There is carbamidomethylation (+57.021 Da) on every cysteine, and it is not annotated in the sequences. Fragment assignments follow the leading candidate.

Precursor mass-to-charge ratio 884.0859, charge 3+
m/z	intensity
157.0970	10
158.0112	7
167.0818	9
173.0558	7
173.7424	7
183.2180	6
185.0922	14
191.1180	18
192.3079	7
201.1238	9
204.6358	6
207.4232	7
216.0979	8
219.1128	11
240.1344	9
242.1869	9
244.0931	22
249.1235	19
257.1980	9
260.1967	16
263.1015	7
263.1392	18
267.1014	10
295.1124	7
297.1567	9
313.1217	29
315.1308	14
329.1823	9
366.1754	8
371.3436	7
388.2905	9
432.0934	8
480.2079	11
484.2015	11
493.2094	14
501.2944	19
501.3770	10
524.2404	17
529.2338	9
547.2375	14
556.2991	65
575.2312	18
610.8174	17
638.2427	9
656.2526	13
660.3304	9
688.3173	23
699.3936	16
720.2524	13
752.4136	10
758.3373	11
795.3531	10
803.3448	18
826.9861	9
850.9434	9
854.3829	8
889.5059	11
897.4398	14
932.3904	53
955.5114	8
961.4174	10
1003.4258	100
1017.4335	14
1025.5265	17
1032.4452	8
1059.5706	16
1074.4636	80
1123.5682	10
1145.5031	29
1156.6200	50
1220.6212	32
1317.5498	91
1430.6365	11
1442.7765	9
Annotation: 157.10 = internal-PS-CO; 167.08 = internal-PS-H2O; 173.06 = b2; 185.09 = internal-PS; 216.10 = internal-DQ-CO; 242.19 = y2-H2O; 244.09 = internal-DQ; 257.20 = internal-KK; 260.20 = y2; 315.13 = internal-AAGD; 366.18 = internal-HLD; 388.29 = y3; 493.21 = b9-H2O++; 501.38 = y4; 547.24 = a5; 575.23 = b5; 610.82 = y11++; 688.32 = b6; 803.34 = b7; 889.51 = y8; 932.39 = b8; 1003.43 = b9; 1059.57 = y10-CH4SO; 1074.46 = b10; 1123.57 = y10; 1145.50 = b11; 1156.62 = y11-CH4SO; 1220.62 = y11; 1317.55 = b13; 1430.64 = b14
Leading candidate: GDQHHLDEAAAGDIPSM[+15.9949]SADDLKKL
Probability correct: 0.99
Other contenders: none in contention
PTMs: oxidation on M17; Calculated monoisotopic mass: 2649.2341 Da; Mass error: +0.7 ppm; Explained intensity: 58%; Backbone bonds with an ion: 15 of 24; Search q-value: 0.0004

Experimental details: Source species: Caenorhabditis elegans. The sample: strain: syp-4::ha(ie29); gfp::cosa-1(meIs8); genotype: HA-tagged SYP-4, GFP-tagged COSA-1; material: meiotic nuclei from germline; time: young adult (48 hours after L1); medium: peptone-enriched nematode growth medium with E. coli OP50; treatment: bait: anti-HA antibody (SYP-4::HA); extract: anti-HA immunoprecipitation, in-gel digestion. Digestion of the proteins employed chymotrypsin.